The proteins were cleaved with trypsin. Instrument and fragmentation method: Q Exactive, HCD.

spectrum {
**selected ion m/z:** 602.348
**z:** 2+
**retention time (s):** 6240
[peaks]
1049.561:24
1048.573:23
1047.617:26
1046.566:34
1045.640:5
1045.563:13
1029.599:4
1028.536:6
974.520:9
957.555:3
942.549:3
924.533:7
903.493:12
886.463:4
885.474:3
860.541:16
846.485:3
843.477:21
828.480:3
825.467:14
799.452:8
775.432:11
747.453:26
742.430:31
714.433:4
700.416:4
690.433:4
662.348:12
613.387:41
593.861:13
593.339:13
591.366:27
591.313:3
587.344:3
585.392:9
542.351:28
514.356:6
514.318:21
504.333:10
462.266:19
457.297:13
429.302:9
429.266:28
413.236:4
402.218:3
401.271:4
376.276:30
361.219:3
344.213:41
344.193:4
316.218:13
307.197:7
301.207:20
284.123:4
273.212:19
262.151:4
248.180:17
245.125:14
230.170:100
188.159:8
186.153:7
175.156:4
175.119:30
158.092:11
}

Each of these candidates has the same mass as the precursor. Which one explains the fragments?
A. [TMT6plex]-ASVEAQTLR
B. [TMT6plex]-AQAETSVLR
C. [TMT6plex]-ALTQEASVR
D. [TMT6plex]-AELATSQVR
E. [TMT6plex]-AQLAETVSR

(E)

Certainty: 99%
Marked peaks: 230.170 [tag ion], 613.387 [b(4)], 742.430 [b(5)], 175.119 [y(1)], 542.351 [b(3)], 429.266 [b(2)], 843.477 [b(6)], 301.207 [b(1)], 273.212 [a(1)], 462.266 [y(4)], 245.125 [y(2)-NH3], 825.467 [b(6)-H2O], 593.339 [parent-H2O^2], 662.348 [y(6)], 903.493 [y(8)], 775.432 [y(7)], 158.092 [y(1)-NH3], 585.392 [a(4)], 924.533 [b(7)-H2O], 514.356 [a(3)], 401.271 [a(2)], 714.433 [a(5)], 886.463 [y(8)-NH3], 262.151 [y(2)], 344.193 [y(3)-NH3], 591.313 [y(5)], 885.474 [y(8)-H2O], 361.219 [y(3)], 942.549 [b(7)]
Another precursor seems to contribute: [TMT6plex]-NLGVSQK[TMT6plex] [z=2] - 376.276 [y(1)], 457.297 [b(2)], 504.333 [y(2)], 514.318 [b(3)], 591.366 [y(3)], 690.433 [y(4)], 700.416 [b(5)], 747.453 [y(5)], 828.480 [b(6)], 860.541 [y(6)]